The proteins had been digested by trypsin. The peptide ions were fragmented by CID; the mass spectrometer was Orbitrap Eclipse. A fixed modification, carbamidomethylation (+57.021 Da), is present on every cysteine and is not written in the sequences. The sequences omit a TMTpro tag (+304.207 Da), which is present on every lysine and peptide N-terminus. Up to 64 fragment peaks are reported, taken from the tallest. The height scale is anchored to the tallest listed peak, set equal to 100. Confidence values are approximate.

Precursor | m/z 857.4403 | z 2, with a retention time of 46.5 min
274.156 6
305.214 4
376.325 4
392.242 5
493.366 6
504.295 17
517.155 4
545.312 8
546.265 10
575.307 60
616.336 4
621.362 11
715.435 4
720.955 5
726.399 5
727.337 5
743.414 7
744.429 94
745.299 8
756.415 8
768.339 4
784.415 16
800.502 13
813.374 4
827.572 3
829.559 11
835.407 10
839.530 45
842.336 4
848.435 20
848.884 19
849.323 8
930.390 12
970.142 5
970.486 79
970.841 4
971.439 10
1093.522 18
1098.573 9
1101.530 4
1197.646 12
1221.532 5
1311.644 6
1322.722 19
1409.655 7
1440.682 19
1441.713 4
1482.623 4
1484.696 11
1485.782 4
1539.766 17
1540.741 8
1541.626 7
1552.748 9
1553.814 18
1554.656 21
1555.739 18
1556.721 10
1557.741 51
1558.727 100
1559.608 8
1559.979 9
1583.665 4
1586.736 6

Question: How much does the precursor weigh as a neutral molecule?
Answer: Using (m/z − 1.00728) × 2, the mass is 1712.866 Da.

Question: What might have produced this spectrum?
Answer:
- STQYADQVNEVR, 99%

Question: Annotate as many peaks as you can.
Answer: 305.214 (cleaved tag), 392.242 (b1), 616.336 (y5), 621.362 (b3), 726.399 (y6-H2O), 744.429 (y6), 756.415 (a4), 784.415 (b4), 848.435 (parent-H2O++), 970.486 (b6), 1093.522 (y9), 1098.573 (b7), 1197.646 (b8), 1311.644 (b9), 1440.682 (b10), 1539.766 (b11)

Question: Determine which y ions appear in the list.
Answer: y5, y6 and y9.

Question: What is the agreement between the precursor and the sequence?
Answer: The mass error is +0.4 ppm, as the calculated m/z is 857.4400.

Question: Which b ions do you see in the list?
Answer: b1, b3, b4, b6, b7, b8, b9, b10 and b11.

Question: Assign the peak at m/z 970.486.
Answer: m/z 970.486 represents b6, namely the first 6 residues (STQYAD), charge 1+.